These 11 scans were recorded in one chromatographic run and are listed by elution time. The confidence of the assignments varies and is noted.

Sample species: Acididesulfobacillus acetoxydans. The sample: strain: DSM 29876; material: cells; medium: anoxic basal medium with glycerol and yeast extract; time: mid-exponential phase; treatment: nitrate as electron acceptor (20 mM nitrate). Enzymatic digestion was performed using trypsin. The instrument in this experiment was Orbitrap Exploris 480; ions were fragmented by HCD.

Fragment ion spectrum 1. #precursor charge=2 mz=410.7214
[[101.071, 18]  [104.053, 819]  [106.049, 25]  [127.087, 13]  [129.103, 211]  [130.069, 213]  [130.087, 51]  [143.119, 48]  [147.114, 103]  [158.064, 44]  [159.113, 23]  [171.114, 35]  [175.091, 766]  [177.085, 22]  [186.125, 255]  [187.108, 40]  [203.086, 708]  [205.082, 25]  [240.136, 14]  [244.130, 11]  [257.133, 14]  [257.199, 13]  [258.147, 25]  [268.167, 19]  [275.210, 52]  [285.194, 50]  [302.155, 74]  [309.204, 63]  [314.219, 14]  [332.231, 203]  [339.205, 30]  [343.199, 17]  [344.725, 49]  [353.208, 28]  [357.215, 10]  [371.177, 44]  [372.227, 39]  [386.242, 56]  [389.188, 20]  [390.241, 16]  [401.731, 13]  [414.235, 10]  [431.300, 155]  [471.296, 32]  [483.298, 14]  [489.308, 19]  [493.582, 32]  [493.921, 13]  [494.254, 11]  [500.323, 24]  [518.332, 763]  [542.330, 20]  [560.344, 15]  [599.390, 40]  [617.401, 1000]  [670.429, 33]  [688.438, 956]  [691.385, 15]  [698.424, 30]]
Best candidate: unassigned
Several fragments fit a peptide of similar m/z: MAVSVGKK, charge 2, m/z 410.24; its peaks: y(1) 147.114, b(2) 203.086, y(2) 275.210, b(3) 302.155, y(3) 332.231, b(4) 389.188, y(4) 431.300, y(5) 518.332, y(6) 617.401, y(7) 688.438

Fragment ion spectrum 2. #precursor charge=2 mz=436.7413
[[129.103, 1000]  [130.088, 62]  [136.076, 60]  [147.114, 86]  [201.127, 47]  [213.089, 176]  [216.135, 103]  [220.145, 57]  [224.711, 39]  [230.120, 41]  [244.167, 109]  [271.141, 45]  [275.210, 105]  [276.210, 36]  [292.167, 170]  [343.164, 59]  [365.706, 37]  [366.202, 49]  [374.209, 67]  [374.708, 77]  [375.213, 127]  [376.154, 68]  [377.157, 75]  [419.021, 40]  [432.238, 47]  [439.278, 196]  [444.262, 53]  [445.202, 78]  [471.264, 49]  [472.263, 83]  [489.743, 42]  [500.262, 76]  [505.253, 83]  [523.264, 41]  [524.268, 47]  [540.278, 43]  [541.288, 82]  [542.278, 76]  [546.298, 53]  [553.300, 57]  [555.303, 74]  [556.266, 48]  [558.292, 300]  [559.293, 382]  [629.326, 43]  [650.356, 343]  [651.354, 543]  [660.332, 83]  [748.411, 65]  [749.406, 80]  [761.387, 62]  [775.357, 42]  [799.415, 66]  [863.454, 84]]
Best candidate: SIK[+42.0106]EEPK
Reliability: possible
Peak assignments: {"129.103": "y(1)-H2O", "244.167": "y(2)", "147.114": "y(1)", "500.262": "b(4)", "130.088": "y(1)-NH3", "201.127": "b(2)", "629.326": "b(5)"}

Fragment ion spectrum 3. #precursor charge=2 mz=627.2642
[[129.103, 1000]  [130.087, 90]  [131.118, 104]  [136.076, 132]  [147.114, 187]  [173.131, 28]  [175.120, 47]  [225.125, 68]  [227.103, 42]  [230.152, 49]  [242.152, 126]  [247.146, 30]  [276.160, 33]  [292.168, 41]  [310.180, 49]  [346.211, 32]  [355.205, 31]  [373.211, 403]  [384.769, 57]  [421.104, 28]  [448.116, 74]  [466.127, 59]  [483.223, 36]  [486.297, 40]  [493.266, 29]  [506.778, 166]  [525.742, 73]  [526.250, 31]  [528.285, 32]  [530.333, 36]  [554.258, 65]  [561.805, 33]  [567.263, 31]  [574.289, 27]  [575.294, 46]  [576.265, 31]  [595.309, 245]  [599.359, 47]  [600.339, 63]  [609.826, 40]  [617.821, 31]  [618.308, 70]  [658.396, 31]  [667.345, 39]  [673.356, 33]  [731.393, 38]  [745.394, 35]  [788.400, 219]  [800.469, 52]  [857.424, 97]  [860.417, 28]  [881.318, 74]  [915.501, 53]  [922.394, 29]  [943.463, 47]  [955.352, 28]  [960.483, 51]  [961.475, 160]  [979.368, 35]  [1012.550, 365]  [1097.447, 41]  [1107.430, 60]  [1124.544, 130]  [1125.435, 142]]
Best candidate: not identified

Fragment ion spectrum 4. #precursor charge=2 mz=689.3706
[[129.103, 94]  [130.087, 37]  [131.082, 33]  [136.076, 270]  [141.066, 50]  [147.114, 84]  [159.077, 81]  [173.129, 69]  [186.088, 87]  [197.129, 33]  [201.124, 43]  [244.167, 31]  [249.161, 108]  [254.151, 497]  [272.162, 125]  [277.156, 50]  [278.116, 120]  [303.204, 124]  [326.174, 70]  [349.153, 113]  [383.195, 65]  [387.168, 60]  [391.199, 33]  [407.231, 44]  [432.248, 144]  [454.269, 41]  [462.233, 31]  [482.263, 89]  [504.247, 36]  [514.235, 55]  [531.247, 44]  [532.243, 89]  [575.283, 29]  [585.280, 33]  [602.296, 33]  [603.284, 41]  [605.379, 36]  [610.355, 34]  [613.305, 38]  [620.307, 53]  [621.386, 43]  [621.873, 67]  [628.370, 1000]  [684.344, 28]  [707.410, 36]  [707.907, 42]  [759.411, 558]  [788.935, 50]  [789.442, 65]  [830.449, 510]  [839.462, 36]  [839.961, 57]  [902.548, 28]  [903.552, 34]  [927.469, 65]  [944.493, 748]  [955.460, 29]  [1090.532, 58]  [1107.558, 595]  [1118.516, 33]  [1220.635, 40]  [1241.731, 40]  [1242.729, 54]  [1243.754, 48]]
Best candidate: unidentified

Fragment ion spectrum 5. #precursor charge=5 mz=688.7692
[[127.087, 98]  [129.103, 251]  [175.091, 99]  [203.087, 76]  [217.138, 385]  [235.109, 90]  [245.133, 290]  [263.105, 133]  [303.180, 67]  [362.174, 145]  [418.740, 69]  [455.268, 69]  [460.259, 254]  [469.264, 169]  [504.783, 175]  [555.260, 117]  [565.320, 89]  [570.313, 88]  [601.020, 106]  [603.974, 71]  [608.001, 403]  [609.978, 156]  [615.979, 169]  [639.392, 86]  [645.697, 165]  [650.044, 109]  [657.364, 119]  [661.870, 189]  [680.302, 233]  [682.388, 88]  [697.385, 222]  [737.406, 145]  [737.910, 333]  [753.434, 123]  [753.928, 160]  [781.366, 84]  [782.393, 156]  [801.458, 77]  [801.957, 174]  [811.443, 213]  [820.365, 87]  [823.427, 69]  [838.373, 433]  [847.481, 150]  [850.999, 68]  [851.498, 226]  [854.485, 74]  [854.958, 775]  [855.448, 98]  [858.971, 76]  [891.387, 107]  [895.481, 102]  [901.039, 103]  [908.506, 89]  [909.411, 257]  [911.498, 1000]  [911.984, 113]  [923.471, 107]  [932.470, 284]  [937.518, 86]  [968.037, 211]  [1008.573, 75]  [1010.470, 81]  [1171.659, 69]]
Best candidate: no peptide assigned

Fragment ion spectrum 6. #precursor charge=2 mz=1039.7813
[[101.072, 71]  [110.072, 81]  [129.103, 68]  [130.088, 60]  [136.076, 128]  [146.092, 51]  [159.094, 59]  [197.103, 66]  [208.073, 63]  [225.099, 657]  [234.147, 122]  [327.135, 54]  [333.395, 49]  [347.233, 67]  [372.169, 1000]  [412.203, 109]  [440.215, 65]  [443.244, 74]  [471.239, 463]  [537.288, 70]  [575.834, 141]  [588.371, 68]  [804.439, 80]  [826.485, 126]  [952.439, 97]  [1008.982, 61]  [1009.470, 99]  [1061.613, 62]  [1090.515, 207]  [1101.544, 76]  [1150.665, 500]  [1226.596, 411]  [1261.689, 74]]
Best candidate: unknown

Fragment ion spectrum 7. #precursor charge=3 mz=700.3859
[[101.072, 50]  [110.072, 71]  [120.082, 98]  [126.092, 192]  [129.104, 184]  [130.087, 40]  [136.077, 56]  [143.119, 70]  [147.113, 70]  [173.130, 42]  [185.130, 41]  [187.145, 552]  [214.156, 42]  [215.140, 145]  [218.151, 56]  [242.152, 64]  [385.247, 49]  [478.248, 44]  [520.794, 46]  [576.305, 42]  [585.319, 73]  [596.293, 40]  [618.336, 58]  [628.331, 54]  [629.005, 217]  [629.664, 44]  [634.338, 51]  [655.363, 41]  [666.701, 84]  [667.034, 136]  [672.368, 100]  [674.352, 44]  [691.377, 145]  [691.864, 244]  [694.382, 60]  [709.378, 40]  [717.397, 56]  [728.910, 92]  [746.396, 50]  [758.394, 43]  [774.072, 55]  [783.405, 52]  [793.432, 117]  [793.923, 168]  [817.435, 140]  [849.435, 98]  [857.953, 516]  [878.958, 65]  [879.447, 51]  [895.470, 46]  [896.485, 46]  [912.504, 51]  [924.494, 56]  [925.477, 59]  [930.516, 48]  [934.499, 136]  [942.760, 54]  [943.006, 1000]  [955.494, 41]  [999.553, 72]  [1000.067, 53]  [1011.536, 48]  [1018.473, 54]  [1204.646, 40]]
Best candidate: TLK[+42.0106]EEIRQEIAQWREK
Reliability: confident
Calculated mass: 2098.1171 Da
Peak assignments: {"943.006": "y(14)++", "187.145": "a(2)", "857.953": "y(13)++", "629.005": "y(14)+++", "126.092": "immonium K(ac)-NH3", "129.104": "y(1)-H2O", "215.140": "b(2)", "817.435": "y(6)", "667.034": "y(15)+++ isotope", "934.499": "y(14)-NH3++", "793.432": "y(12)++", "672.368": "y(10)++", "849.435": "y(13)-NH3++", "728.910": "y(11)++", "666.701": "y(15)+++", "585.319": "b(9)++", "999.553": "y(15)++", "147.113": "y(1)", "143.119": "immonium K(ac)", "694.382": "p-H2O+++", "618.336": "y(4)", "101.072": "immonium Q", "746.396": "y(5)", "385.247": "b(3)", "930.516": "y(7)", "520.794": "b(8)++", "576.305": "b(9)-H2O++", "185.130": "internal IA", "130.087": "y(1)-NH3"}

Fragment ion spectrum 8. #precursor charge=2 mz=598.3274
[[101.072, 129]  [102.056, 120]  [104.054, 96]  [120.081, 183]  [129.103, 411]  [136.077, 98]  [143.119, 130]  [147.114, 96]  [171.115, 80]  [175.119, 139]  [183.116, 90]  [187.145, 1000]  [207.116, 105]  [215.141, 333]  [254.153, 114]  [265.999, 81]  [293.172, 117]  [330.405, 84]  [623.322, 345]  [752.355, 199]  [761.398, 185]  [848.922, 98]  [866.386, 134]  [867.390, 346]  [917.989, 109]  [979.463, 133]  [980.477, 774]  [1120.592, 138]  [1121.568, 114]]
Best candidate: unknown

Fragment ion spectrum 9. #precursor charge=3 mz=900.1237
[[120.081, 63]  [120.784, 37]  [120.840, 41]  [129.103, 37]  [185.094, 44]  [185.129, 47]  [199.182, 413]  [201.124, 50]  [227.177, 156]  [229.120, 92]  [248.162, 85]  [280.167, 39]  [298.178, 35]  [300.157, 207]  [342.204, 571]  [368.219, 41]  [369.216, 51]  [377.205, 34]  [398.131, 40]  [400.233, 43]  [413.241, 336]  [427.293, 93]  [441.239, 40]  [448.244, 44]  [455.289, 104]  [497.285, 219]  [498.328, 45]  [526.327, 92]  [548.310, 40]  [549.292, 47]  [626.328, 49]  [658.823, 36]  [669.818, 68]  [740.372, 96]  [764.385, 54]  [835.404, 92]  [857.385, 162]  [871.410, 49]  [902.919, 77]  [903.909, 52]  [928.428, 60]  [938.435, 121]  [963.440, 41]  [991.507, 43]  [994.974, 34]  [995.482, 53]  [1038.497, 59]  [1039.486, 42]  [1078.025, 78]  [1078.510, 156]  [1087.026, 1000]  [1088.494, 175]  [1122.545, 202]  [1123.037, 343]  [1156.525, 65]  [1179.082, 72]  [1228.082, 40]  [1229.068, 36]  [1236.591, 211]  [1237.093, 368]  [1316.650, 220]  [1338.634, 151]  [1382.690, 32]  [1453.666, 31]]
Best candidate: no confident match
Several fragments fit a peptide of similar m/z: EGNDLWNEMKESGVIDKMSMVFGQMNEPPGAR, charge 4, m/z 899.92; its peaks: y(4) 400.233, y(5) 497.285, y(6) 626.328, y(7) 740.372, y(8) 871.410

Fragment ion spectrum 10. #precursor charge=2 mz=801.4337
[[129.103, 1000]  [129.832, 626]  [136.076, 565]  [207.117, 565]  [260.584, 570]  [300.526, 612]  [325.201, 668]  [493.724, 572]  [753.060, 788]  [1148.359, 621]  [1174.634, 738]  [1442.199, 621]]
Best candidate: KSPDRLDPFGSRAR
Reliability: possible
Peak assignments: {"1174.634": "y(10)"}

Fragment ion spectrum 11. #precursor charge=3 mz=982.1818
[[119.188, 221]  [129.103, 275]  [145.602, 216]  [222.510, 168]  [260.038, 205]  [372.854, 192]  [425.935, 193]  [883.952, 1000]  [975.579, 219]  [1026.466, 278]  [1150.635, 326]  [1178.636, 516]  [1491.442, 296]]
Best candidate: not identified